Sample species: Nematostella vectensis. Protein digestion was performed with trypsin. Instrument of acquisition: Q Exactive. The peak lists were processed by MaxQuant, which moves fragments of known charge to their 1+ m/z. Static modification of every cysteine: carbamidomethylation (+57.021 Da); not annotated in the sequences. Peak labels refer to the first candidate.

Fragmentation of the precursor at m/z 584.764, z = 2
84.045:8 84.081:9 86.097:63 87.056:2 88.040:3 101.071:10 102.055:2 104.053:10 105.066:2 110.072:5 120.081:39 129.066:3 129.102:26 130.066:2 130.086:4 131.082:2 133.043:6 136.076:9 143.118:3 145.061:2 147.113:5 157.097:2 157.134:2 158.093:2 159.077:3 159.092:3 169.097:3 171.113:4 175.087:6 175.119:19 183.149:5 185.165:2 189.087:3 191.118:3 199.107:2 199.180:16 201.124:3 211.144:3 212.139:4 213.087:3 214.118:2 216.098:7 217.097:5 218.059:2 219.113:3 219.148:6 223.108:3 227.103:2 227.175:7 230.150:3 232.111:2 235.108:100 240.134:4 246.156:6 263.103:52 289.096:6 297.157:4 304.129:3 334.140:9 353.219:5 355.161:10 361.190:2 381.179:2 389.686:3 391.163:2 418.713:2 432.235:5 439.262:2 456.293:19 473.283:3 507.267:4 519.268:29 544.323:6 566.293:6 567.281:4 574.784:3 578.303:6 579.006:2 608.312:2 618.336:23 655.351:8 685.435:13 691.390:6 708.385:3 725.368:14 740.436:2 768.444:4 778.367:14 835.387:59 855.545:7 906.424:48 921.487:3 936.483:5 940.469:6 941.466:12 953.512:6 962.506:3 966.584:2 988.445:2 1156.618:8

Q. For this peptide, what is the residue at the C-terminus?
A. R (arginine).

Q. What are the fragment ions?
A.
- 175.119: y1
- 246.156: y2
- 432.235: y3
- 519.268: y4
- 618.336: y5
- 778.367: y6
- 389.686: y6 2+
- 835.387: y7
- 906.424: y8
- 263.103: b2
- 334.140: b3
- 391.163: b4
- 158.093: y1-NH3
- 88.040: a1
- 235.108: a2
- 101.071: int. AG-CO
- 129.066: int. AG
- 191.118: int. FA-CO
- 218.059: int. GC
- 219.113: int. FA
- 289.096: int. AGC
- 120.081: imm(F)
- 133.043: imm(C(cam))
- 159.092: imm(W)

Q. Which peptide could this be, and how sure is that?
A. {"DFAGCVSWAR": 0.99}

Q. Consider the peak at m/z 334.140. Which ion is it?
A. The ion at m/z 334.140 is b3, corresponding to the first 3 residues (DFA), charge 1+.